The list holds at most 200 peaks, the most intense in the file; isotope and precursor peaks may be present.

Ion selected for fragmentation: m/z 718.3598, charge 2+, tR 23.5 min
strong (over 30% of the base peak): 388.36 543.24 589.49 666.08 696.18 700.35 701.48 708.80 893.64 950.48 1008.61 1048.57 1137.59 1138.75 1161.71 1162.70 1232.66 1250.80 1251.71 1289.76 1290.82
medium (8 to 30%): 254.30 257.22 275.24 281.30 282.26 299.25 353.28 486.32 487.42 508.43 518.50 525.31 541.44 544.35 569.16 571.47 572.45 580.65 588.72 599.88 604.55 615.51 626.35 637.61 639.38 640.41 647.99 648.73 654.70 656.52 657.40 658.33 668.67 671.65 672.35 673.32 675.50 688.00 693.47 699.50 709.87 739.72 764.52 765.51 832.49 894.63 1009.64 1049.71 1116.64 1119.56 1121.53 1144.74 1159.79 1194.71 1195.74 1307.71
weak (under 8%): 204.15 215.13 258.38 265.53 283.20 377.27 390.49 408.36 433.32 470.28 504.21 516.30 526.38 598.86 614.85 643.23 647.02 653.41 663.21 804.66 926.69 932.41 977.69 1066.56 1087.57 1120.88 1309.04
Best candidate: K(cam)LEDEC(cam)SELKK (tentative); (cam)-KLEDEC(cam)SELKK (speculative)
The doubt is over which residue is modified.
Interpreted peaks, taking the likeliest candidate: 275.24 = y2, 281.30 = b2-H2O, 282.26 = b2-NH3, 299.25 = b2, 388.36 = y3, 525.31 = b4-H2O, 543.24 = b4, 544.35 = b4 isotope, 604.55 = y5, 672.35 = b5, 764.52 = y6, 765.51 = y6 isotope, 832.49 = b6, 893.64 = y7, 894.63 = y7 isotope, 1008.61 = y8, 1009.64 = y8 isotope, 1048.57 = b8, 1049.71 = b8 isotope, 1137.59 = y9, 1138.75 = y9 isotope, 1161.71 = b9, 1162.70 = b9 isotope, 1250.80 = y10, 1289.76 = b10, 1290.82 = b10 isotope

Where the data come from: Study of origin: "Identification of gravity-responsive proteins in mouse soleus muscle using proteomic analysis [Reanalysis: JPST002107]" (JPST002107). The sample under study is from Mus musculus. enzyme=trypsin. Spectra were recorded on LTQ Orbitrap Elite using CID fragmentation. Fragment masses are of low resolution, good to about 0.5 m/z.